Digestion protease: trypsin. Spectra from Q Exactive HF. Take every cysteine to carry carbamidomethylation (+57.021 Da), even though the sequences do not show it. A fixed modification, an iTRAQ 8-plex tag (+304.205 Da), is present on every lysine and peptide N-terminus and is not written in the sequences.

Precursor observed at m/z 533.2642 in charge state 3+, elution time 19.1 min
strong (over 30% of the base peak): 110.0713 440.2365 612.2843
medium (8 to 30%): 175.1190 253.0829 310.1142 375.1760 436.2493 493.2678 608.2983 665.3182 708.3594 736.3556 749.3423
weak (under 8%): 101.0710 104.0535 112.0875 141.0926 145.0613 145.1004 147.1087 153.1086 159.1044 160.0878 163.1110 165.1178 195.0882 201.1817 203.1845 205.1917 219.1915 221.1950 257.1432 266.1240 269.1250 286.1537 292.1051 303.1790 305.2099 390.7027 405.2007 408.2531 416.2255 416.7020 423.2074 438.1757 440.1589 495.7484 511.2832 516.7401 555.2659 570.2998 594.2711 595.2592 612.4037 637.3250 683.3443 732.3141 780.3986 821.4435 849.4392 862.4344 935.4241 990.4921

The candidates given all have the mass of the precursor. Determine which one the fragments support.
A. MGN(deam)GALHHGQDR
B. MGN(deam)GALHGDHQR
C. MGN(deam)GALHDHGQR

Candidate B: MGN(deam)GALHGDHQR.

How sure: 0.99
Peak identities:
y1: 175.1190
y2: 303.1790
y3: 440.2365
y4: 555.2659
y5: 612.2843
y6: 749.3423
y6++: 375.1760
y7: 862.4344
y9: 990.4921
y9++: 495.7484
b1: 436.2493
b2: 493.2678
b3: 608.2983
b4: 665.3182
b5: 736.3556
b6: 849.4392
y2-NH3: 286.1537
y3-NH3: 423.2074
y4-H2O++: 269.1250
y5-H2O: 594.2711
y5-NH3: 595.2592
y6-NH3: 732.3141
a1: 408.2531
a4: 637.3250
a6: 821.4435
internal-HG: 195.0882
internal-HQ: 266.1240
internal-HGD: 310.1142
internal-GDHQ: 438.1757
Imm-Q: 101.0710
Imm-M: 104.0535
Imm-H: 110.0713
Imm-R-NH3: 112.0875
whole tag: 305.2099